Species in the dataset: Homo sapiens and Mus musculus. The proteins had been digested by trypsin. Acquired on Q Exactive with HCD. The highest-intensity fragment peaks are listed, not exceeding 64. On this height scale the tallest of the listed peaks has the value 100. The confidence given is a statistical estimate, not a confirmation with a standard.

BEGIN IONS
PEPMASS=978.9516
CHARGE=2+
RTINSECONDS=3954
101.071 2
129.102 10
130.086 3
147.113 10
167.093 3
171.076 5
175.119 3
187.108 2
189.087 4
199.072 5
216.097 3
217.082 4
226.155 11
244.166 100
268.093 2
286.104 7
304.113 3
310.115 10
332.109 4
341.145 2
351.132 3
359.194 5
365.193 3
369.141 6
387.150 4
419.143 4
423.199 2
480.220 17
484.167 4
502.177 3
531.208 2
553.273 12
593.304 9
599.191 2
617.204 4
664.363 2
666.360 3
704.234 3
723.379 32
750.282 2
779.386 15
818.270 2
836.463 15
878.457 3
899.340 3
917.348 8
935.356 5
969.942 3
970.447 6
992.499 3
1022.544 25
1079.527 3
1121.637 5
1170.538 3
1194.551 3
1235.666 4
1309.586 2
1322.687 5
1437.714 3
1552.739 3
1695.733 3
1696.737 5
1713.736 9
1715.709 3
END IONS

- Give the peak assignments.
  y1 147.113 | y2 244.166 | y3 359.194 | y4 553.273 | y5 666.360 | y6 723.379 | y7 836.463 | y8 1022.544 | y11 1322.687 | y12 1437.714 | y13 1552.739 | b2 217.082 | b3 304.113 | b9 935.356 | b15 1713.736 | y1-H2O 129.102 | y1-NH3 130.086 | y2-H2O 226.155 | b2-H2O 199.072 | b3-H2O 286.104 | b4-H2O 387.150 | b5-H2O 502.177 | b6-H2O 617.204 | b7-H2O 704.234 | b9-H2O 917.348 | b15-H2O 1695.733 | a2 189.087 | precursor-H2O^2+ 969.942 | int(H[Carbamidomethyl]D) 310.115 | int(TDD) 332.109 | int(GLH[Carbamidomethyl]) 365.193 | int(STDD) 419.143 | int(LH[Carbamidomethyl]D) 423.199 | int(GLH[Carbamidomethyl]D) 480.220 | precursor-H2O^2+ isotope 970.447 | b15-H2O isotope 1696.737

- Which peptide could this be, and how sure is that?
  - ESSTDDSNVWIGLH[Carbamidomethyl]DPK, 0.90

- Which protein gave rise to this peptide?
  Lithostathine-1-beta (REG1B, P48304, Homo sapiens), residues 90 to 106.

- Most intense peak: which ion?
  mz=244.166; ion=y2; description=the last 2 residues (PK), charge 1+

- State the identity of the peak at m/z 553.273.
  Identity of m/z 553.273: y4 - the last 4 residues (HDPK), charge 1+.